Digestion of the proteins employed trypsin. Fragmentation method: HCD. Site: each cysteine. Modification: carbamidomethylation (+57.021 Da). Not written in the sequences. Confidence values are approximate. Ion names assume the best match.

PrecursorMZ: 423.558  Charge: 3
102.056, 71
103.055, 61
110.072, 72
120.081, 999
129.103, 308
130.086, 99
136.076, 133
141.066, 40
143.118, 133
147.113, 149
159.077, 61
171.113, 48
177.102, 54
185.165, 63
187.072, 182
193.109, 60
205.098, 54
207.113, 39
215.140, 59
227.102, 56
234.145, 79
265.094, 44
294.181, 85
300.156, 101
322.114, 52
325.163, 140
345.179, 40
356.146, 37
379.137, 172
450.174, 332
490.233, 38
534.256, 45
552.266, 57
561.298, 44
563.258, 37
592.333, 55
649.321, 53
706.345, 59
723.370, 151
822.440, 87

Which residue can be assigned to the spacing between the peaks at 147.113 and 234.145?
Gap 87.032: serine (S), residue mass 87.032.

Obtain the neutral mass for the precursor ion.
Neutral mass = 3 × (m/z − 1.00728) = 1267.652 Da.

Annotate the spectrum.
E immonium: 102.056
F immonium: 120.081
y1-H2O: 129.103
y1-NH3: 130.086
y1: 147.113
internal GE-CO: 159.077
a2: 177.102
internal GE: 187.072
b2: 205.098
y2: 234.145
internal GEL: 300.156
y3-H2O: 345.179
internal MTKE: 490.233
y10 2+: 561.298
y5: 592.333
y6-NH3: 706.345
y6: 723.370
y7: 822.440

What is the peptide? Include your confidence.
FGELVMTKESK
Reliability: 0.99

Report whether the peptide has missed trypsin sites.
Missed sites: 1, after K8.